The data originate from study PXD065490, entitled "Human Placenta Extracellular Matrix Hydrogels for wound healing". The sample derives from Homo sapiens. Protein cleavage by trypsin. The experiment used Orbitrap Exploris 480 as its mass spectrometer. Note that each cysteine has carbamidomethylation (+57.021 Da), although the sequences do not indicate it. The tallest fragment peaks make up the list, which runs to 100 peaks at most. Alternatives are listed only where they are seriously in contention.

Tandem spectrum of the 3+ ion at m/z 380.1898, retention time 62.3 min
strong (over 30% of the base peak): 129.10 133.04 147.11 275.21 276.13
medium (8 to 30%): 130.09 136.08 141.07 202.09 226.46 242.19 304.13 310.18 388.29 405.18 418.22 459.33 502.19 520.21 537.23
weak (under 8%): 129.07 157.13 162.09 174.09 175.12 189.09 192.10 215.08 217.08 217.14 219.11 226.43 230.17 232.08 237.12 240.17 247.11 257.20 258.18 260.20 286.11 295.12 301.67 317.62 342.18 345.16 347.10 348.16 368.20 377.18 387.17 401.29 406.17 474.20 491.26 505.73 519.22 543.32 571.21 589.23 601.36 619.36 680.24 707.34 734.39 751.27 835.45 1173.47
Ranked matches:
1) GT(-18.01)YTDCAIKK, 75%
2) GTYT(-18.01)DCAIKK, 10%
Positional isomers that this scan does not fully resolve.
Observed mass: 1137.548 Da
Labelled peaks (first sequence): 147.11 y1; 275.21 y2; 388.29 y3; 459.33 y4; 230.17 y4++; 619.36 y5; 310.18 y5++; 734.39 y6; 418.22 y7++; 141.07 b2; 304.13 b3; 405.18 b4; 520.21 b5; 680.24 b6; 751.27 b7; 129.10 y1-H2O; 130.09 y1-NH3; 257.20 y2-H2O; 258.18 y2-NH3; 301.67 y5-NH3++; 387.17 b4-H2O; 502.19 b5-H2O; 276.13 a3; 377.18 a4; 189.09 internal TD-CO; 217.08 internal TD; 219.11 internal T(-18.01)Y-CO; 232.08 internal CA; 242.19 internal IK; 247.11 internal T(-18.01)Y; 345.16 internal CAI; 347.10 internal DCA; 348.16 internal T(-18.01)YT; 133.04 immonium C(cam); 136.08 immonium Y